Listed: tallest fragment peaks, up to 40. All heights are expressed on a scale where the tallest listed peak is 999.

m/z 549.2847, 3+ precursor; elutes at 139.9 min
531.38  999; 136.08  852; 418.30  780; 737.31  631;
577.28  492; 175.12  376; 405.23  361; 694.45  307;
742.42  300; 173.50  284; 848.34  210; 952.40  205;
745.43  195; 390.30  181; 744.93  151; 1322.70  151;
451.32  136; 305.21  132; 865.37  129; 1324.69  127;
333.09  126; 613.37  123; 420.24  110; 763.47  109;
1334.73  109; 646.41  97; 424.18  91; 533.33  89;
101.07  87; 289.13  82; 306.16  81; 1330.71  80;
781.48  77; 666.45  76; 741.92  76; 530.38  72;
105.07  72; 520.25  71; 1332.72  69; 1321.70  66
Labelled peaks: [(175.12, "y1"), (306.16, "y2"), (405.23, "y3"), (520.25, "y4"), (577.28, "y5"), (737.31, "y6"), (865.37, "y7"), (952.40, "y8"), (418.30, "b1"), (531.38, "b2"), (694.45, "b3"), (781.48, "b4"), (289.13, "y2-NH3"), (848.34, "y7-NH3"), (424.18, "y7-H2O^2+"), (763.47, "b4-H2O"), (390.30, "a1"), (666.45, "a3"), (333.09, "int C[Carbamidomethyl]GD"), (101.07, "imm. Q"), (136.08, "imm. Y"), (305.21, "cleaved tag")]
Call: [TMTpro]-ILYSQC[Carbamidomethyl]GDVMR
Assignment confidence: secure, 99%
Other candidates: none
Formula: C64[13C]7H117N17[15N]2O21S2; Calculated monoisotopic mass: 1644.8288 Da; Error: +2.1 ppm; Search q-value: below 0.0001; From protein: Myosin light polypeptide 6 (Myl6, Q60605); Location: 27-37; Taxon: Mus musculus; Order taken from the database: none

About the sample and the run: The sample originates from Mus musculus. Enzyme used for proteolysis: trypsin. Fragmentation was carried out by HCD, with Orbitrap Fusion as the instrument.